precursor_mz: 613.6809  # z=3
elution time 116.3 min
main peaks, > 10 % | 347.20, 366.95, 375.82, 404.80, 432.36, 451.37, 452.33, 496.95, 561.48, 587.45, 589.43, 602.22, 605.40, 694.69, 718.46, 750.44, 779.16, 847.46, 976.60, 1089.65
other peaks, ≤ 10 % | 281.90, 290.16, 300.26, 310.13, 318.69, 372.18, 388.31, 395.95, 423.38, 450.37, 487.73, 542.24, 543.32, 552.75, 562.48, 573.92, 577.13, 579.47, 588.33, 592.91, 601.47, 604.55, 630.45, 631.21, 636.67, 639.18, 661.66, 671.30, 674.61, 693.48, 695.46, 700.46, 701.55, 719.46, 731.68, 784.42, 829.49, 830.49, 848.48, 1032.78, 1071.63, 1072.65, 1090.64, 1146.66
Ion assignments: 451.37 is y1; 579.47 is y2; 318.69 is y3 2+; 693.48 is y4; 347.20 is y4 2+; 750.44 is y5; 375.82 is y5 2+; 432.36 is y6 2+; 496.95 is y7 2+; 561.48 is y8 2+; 674.61 is y10 2+; 731.68 is y11 2+; 605.40 is b5; 718.46 is b6; 847.46 is b7; 976.60 is b8; 1089.65 is b9; 1146.66 is b10; 573.92 is b10 2+; 602.22 is b11 2+; 779.16 is y12-H2O 2+; 587.45 is b5-H2O; 700.46 is b6-H2O; 1071.63 is b9-H2O; 1072.65 is b9-NH3; 829.49 is b7-H2O or y13-H2O 2+; 452.33 is y1 M+1; 719.46 is b6 M+1; 848.48 is b7 M+1; 1090.64 is b9 M+1
Putative peptide: YTLNILEEIGGGQK[+304.2071] [99%]
Modifications: a TMTpro tag on K14
Molecular formula: C76[13C]7H136N18[15N]2O26
Calculated monoisotopic mass: 1838.0110 Da
Precursor error: +5.4 ppm
Explained intensity: 68%
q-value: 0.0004
Precursor neutral mass: 1838.021 Da
Order not fixed by the main ion series: Y1-L3

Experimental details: Sample source (organism): Homo sapiens. Sample details: strain: Ramos; material: cells. Proteins were digested with trypsin. The technique used to fragment the peptides was CID. Fragment tolerance: 0.5 m/z.